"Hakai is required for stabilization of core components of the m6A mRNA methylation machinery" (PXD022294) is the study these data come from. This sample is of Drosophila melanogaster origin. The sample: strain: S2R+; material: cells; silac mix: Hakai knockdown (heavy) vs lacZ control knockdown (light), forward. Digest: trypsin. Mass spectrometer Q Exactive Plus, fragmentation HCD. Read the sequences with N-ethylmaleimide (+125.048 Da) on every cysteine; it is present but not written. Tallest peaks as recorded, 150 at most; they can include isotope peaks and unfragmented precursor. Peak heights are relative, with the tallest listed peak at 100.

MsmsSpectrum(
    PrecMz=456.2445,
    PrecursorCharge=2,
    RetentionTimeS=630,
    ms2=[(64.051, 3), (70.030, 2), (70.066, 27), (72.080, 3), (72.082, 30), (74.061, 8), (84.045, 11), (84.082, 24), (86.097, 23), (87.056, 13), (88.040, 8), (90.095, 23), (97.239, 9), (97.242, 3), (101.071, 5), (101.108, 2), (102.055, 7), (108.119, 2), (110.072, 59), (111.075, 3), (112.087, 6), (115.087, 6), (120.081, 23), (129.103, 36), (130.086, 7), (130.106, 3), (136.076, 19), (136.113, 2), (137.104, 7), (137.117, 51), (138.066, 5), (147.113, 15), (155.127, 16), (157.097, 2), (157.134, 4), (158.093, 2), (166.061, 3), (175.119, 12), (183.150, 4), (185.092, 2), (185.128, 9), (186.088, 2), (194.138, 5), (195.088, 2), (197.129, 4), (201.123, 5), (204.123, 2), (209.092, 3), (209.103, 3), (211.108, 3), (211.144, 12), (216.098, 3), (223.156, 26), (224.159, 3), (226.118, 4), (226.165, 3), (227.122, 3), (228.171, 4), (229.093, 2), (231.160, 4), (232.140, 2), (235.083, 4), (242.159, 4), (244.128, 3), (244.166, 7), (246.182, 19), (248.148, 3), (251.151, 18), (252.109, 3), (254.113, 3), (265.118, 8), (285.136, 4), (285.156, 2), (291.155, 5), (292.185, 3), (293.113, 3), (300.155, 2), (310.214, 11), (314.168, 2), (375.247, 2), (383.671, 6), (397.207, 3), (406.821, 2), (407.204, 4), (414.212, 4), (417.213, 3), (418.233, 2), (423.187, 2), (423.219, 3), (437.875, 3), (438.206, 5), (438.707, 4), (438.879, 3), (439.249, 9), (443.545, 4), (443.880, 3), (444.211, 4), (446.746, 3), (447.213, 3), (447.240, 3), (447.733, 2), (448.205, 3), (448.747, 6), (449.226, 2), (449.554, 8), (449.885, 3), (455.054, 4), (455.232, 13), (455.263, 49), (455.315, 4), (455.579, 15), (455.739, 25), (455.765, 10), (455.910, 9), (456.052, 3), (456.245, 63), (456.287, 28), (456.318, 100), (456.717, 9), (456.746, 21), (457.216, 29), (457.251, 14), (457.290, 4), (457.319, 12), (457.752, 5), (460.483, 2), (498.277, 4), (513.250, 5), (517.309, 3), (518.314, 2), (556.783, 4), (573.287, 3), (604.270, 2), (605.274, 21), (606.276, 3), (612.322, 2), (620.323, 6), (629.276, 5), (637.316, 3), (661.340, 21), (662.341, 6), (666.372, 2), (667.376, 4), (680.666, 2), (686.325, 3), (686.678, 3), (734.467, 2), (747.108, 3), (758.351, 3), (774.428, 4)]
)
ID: HIYTGNAK(+8)
Estimated probability: 0.45
Lower-ranked matches: another sequence or form (0.55)
Matched peaks: 74.061 imm T | 86.097 imm L/I | 87.056 imm N | 110.072 imm H | 111.075 imm H M+1 | 136.076 imm Y | 137.117 y1-H2O | 155.127 y1 | 223.156 a2 | 224.159 a2 M+1 | 226.165 y2 | 251.151 b2 | 414.212 b3 | 447.240 prec-H2O 2+ | 447.733 prec-NH3 2+ | 456.245 prec 2+ | 498.277 y5 | 661.340 y6 | 662.341 y6 M+1 | 686.325 b6 | 774.428 y7